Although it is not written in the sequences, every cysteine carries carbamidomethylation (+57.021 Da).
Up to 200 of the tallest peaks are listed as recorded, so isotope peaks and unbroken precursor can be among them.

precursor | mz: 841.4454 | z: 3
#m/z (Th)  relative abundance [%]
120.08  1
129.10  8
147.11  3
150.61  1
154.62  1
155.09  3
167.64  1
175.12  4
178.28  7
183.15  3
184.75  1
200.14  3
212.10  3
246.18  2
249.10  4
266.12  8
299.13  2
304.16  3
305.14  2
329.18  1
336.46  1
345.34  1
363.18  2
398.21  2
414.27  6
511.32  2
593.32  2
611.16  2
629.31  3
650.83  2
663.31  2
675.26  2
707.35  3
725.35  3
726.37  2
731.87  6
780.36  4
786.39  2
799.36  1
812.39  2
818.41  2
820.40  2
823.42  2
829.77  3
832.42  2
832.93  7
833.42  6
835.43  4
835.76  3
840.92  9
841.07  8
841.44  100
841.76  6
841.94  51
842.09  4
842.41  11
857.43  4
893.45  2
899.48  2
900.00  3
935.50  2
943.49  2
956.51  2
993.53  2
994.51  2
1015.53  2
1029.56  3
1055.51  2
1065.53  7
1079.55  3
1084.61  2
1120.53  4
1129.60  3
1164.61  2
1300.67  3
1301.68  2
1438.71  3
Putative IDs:
1. HQTVASTPLTSVTDKVAENEPAVK, firm, 99%
Elemental formula: C108H180N30O39
Precursor mass error: +4.7 ppm
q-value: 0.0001
Organism: Mus musculus
Measured neutral mass: 2521.314 Da
Residues the ladder does not order: H1-Q2, T3-A5, S6-T7, P8-L9, T10-V12, T13-D14, N19-E20, P21-A22
Ion assignments: y1-H2O 129.10 | y1 147.11 | y2 246.18 | b2-NH3 249.10 | b2 266.12 | y6²⁺ 329.18 | b7²⁺ 363.18 | y4 414.27 | y12²⁺ 650.83 | b7-H2O 707.35 | b7 725.35 | y7 786.39 | precursor-H2O³⁺ 835.43 | precursor-H2O³⁺ M+1 835.76 | precursor³⁺ 841.44 | y8 857.43 | y17²⁺ 899.48 | b9 935.50 | y9 956.51 | y19²⁺ 993.53 | y10 1084.61 | y12 1300.67 | y12 M+1 1301.68 | b14 1438.71

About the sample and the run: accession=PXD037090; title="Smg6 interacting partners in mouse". Material from Mus musculus was analysed. Recorded for this sample: material: chromatoid body from testis; genotype: Smg6 germ-cell conditional knockout (Ngn3-Cre); extract: DDX4 immunoprecipitation (chromatoid body isolation). The protease here was trypsin. Instrument: LTQ Orbitrap Elite; fragmentation: HCD.